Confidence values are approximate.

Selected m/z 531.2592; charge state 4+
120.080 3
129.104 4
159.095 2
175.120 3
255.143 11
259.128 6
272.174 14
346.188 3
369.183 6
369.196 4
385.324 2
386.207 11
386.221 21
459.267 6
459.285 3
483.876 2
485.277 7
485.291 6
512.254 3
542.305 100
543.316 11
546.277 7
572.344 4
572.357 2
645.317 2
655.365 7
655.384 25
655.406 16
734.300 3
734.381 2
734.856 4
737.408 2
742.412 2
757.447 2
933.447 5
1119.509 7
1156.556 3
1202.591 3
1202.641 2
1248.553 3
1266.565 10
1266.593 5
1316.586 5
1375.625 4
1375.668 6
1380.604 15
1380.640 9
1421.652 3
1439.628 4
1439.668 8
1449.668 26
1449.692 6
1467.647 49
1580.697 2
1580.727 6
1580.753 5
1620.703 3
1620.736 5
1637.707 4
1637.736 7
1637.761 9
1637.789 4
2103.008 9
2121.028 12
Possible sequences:
1) EERTFRNWM[+15.9949]NSLGVNPR (prob. 98%)
Modified residues: oxidation on M9; Theoretical neutral mass: 2121.0174 Da; Precursor mass error: -4.6 ppm; Explained intensity: 54%; From protein: Plastin-2 (LCP1, P13796); Observed mass: 2121.008 Da
Explained peaks: immonium F = 120.080; y1 = 175.120; y2-NH3 = 255.143; y2 = 272.174; y3-NH3 = 369.183; y3 = 386.221; y4 = 485.277; y5 = 542.305; y6 = 655.384; y7 = 742.412; b7 = 933.447; b9-H2O = 1248.553; b9 = 1266.565; b10 = 1380.604; b11 = 1467.647; b12 = 1580.727; b13-NH3 = 1620.736; b13 = 1637.761

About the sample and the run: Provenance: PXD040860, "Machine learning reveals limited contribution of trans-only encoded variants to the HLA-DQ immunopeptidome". Taxon: Homo sapiens. Protease digestion: not performed. Acquisition instrument: TripleTOF 5600.